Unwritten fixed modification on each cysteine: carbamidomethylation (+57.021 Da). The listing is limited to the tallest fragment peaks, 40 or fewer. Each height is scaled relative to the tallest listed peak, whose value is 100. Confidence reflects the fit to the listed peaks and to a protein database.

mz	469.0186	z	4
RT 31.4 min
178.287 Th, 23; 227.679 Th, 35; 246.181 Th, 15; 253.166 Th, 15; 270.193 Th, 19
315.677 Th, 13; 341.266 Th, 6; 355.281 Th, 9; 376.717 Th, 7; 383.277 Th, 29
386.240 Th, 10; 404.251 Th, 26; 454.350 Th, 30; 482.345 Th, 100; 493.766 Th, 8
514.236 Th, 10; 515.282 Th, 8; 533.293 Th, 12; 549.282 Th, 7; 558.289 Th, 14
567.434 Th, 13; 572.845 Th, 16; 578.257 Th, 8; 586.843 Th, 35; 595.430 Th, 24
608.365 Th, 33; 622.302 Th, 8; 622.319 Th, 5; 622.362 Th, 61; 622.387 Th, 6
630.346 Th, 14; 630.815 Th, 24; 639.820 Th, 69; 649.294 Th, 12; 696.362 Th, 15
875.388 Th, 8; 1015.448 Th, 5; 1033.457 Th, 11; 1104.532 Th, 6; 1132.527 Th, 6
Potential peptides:
- LRLVIYEREAPEGTVK, probability 99%
Modifications: none
Chemical formula: C84H141N23O25
Calculated monoisotopic mass: 1872.0469 Da
Mass error: -0.9 ppm
Intensity explained: 75%
Backbone bonds with an ion: 11 of 15
From protein: DNA-directed RNA polymerase subunit beta (rpoB, P0A8V4)
Position in protein: 100-115
Taxon: Escherichia coli
Precursor neutral mass: 1872.045 Da
Order not fixed by the main ion series: L1-R2, R8-E9, G13-T14, V15-K16
Fragment ions: y_2 (246.181), y_4 (404.251), y_5 (533.293), y_6 (630.346), y_6 2+ (315.677), y_9 2+ (493.766), y_10 2+ (558.289), y_11 2+ (639.820), y_12 2+ (696.362), b_2 (270.193), b_3 (383.277), b_4 (482.345), b_5 (595.430), b_9 2+ (586.843), b_10 2+ (622.362), y_4-H2O (386.240), y_5-H2O (515.282), y_10-H2O 2+ (549.282), y_11-H2O 2+ (630.815), b_2-NH3 (253.166), a_3 (355.281), a_4 (454.350), a_5 (567.434), int(YERE) (578.257)

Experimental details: Sample from Escherichia coli. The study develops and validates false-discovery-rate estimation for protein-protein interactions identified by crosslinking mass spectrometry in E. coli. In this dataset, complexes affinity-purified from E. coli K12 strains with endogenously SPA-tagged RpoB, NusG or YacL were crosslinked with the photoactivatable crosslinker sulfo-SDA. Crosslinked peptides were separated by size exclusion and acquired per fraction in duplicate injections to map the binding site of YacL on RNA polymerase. Sample conditions: run type: fraction series; strain: K12; material: affinity pull-down eluate from cell lysate; genotype: SPA-tagged yacL; treatment: anti-FLAG pull-down, bait YacL; extract: sulfo-SDA crosslinked tryptic peptides, peptide size exclusion fraction; fraction: SEC fraction 09. The peptides come from proteins digested with trypsin. Instrument for these spectra: Orbitrap Fusion Lumos.